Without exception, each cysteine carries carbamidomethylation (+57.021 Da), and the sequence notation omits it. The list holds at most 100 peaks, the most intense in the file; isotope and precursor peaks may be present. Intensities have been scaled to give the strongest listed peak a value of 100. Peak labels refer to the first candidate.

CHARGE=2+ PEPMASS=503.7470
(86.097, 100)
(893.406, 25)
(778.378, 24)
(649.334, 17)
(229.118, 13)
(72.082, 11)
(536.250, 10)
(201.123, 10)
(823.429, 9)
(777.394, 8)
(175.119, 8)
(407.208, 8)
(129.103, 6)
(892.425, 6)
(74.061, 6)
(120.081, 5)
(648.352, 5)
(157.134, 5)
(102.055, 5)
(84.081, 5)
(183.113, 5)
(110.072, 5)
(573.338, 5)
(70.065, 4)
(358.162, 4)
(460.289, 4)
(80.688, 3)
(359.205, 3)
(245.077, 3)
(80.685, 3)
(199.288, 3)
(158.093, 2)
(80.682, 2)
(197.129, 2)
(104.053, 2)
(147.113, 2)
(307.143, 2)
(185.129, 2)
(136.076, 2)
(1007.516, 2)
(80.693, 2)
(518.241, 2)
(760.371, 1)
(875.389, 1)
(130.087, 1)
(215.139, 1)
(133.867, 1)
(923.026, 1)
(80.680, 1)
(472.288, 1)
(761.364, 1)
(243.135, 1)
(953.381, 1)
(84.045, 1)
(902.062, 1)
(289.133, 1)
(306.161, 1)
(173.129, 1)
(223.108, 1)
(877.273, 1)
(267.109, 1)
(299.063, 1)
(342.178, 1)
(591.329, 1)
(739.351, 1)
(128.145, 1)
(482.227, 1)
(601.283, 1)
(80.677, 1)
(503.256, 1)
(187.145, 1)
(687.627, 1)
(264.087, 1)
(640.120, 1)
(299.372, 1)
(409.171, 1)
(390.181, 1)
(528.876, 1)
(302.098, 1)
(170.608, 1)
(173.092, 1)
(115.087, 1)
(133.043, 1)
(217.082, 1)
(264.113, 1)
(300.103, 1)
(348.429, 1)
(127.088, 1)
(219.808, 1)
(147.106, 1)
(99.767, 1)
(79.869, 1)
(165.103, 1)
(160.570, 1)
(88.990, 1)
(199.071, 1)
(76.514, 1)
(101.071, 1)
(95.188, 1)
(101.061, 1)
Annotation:
74.061 → immonium T
84.045 → immonium E-H2O
86.097 → immonium L/I
102.055 → immonium E
104.053 → immonium M
158.093 → y1-NH3
175.119 → y1
201.123 → a2
215.139 → int(EL-CO)
217.082 → int(DE-CO)
229.118 → b2
243.135 → int(EL)
245.077 → int(DE)
289.133 → y2-NH3
306.161 → y2
358.162 → b3
390.181 → y3-NH3
407.208 → y3
518.241 → y4-H2O
536.250 → y4
649.334 → y5
760.371 → y6-H2O
778.378 → y6
875.389 → y7-H2O
893.406 → y7
Possible peptides:
1. IDELETMR (confidence 99%)
Mods: none
Formula: C41H71N11O16S
Monoisotopic mass: 1005.4801 Da
Cleavages seen: 7 of 7
Source protein: Ubiquitin carboxyl-terminal hydrolase 7 (A0A3Q0KIU5)
Protein positions: 1187-1194
Likely interfering peptide: IASYTLPSR (2+, m/z 504.28): b2 185.129, y3 359.205, y4 472.288, y5 573.338, y7 823.429

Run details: Species: Schistosoma mansoni. The protease here was trypsin.